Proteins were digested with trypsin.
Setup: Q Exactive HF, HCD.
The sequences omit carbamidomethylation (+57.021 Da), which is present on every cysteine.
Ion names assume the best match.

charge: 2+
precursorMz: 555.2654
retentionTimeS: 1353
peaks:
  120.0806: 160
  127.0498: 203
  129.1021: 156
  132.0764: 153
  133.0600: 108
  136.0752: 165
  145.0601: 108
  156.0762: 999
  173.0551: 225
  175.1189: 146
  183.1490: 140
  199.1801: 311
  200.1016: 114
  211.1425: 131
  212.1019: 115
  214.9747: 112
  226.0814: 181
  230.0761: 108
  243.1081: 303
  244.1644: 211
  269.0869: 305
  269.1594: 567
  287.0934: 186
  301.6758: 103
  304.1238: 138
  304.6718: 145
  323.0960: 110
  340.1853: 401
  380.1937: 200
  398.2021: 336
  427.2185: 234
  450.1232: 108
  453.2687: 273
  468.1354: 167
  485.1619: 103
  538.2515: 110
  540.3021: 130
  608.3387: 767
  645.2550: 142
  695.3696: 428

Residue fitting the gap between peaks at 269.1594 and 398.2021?
The distance between the peaks is 129.0427, which fits the residue mass of glutamate (E), 129.0426.

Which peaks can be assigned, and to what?
m/z 145.0601: a2
m/z 156.0762: y1
m/z 173.0551: b2
m/z 183.1490: PI-CO internal
m/z 211.1425: PI internal
m/z 230.0761: DN internal
m/z 243.1081: NQ internal
m/z 269.0869: b3-H2O
m/z 269.1594: y2
m/z 304.6718: y5 2+
m/z 340.1853: PIE internal
m/z 380.1937: y3-H2O
m/z 398.2021: y3
m/z 427.2185: SPIE internal
m/z 453.2687: PIEL internal
m/z 485.1619: b5-NH3
m/z 608.3387: y5
m/z 695.3696: y6

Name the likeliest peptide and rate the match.
GDNQSPIELH (confidence 99%)

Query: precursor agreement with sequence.
The m/z should be 555.2647 in theory, so the error is +1.2 ppm.

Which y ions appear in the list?
y1, y2, y3, y5 and y6.

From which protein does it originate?
Carbonic anhydrase 3 (Ca3, P16015), residues 25 to 34.

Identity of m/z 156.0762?
m/z 156.0762 is assigned as y1, that is, the last residue (H), charge 1+.